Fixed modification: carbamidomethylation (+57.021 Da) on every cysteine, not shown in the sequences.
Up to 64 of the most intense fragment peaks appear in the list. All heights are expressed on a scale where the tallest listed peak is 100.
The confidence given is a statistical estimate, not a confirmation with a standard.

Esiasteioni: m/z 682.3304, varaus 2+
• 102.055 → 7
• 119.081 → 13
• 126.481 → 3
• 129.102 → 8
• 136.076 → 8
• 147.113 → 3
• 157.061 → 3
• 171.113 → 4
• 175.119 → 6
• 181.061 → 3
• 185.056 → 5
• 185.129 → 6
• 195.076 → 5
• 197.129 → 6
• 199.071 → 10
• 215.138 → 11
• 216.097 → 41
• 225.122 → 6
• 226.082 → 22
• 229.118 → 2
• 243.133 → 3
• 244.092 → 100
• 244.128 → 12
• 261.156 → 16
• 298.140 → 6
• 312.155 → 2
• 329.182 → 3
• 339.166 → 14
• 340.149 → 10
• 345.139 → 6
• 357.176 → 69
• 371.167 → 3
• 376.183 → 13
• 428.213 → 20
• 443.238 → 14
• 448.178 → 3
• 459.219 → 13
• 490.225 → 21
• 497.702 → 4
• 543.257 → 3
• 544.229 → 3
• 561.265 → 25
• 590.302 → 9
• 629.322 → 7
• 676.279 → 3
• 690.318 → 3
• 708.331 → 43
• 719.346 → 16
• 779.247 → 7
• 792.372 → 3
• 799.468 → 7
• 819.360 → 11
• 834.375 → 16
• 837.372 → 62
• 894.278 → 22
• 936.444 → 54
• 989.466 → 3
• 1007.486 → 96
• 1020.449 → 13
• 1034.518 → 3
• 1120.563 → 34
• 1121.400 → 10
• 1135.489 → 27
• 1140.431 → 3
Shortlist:
1. NEIAVEFANDGGK: 99%
Theoretical neutral mass: 1362.6416 Da
Precursor error: +3.4 ppm
Intensity explained: 74%
Species: Sordaria macrospora
Interpreted peaks:
• 102.055 → 7 (imm(E))
• 119.081 → 13 (none)
• 126.481 → 3 (none)
• 129.102 → 8 (y1-H2O)
• 136.076 → 8 (none)
• 147.113 → 3 (y1)
• 157.061 → 3 (none)
• 171.113 → 4 (internal AV)
• 175.119 → 6 (none)
• 181.061 → 3 (none)
• 185.056 → 5 (none)
• 185.129 → 6 (internal IA)
• 195.076 → 5 (none)
• 197.129 → 6 (none)
• 199.071 → 10 (none)
• 215.138 → 11 (internal EI-CO)
• 216.097 → 41 (a2)
• 225.122 → 6 (internal EI-H2O)
• 226.082 → 22 (b2-H2O)
• 229.118 → 2 (internal VE)
• 243.133 → 3 (internal EI)
• 244.092 → 100 (b2)
• 244.128 → 12 (y3-NH3)
• 261.156 → 16 (y3)
• 298.140 → 6 (none)
• 312.155 → 2 (none)
• 329.182 → 3 (a3)
• 339.166 → 14 (b3-H2O)
• 340.149 → 10 (b3-NH3)
• 345.139 → 6 (none)
• 357.176 → 69 (b3)
• 371.167 → 3 (none)
• 376.183 → 13 (y4)
• 428.213 → 20 (b4)
• 443.238 → 14 (none)
• 448.178 → 3 (none)
• 459.219 → 13 (none)
• 490.225 → 21 (y5)
• 497.702 → 4 (none)
• 543.257 → 3 (y6-H2O)
• 544.229 → 3 (none)
• 561.265 → 25 (y6)
• 590.302 → 9 (none)
• 629.322 → 7 (none)
• 676.279 → 3 (none)
• 690.318 → 3 (y7-H2O)
• 708.331 → 43 (y7)
• 719.346 → 16 (none)
• 779.247 → 7 (none)
• 792.372 → 3 (none)
• 799.468 → 7 (none)
• 819.360 → 11 (y8-H2O)
• 834.375 → 16 (none)
• 837.372 → 62 (y8)
• 894.278 → 22 (none)
• 936.444 → 54 (y9)
• 989.466 → 3 (y10-H2O)
• 1007.486 → 96 (y10)
• 1020.449 → 13 (none)
• 1034.518 → 3 (none)
• 1120.563 → 34 (y11)
• 1121.400 → 10 (none)
• 1135.489 → 27 (none)
• 1140.431 → 3 (none)
Probably mixed in: TQDWDEFPNGR (2+), giving y1 175.119, b3 345.139, y4 443.238, y5 590.302, y6 719.346, y7 834.375, y8 1020.449

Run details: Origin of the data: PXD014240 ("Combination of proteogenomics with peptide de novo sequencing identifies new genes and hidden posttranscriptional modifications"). The sample comes from Sordaria macrospora. Experimental condition: strain: R19027 (wild type); genotype: wild type; genome: PRJNA391581; material: mycelium; time: 7 days; medium: BMM liquid medium; method: trypsin digestion, pH 8. The proteins underwent trypsin digestion.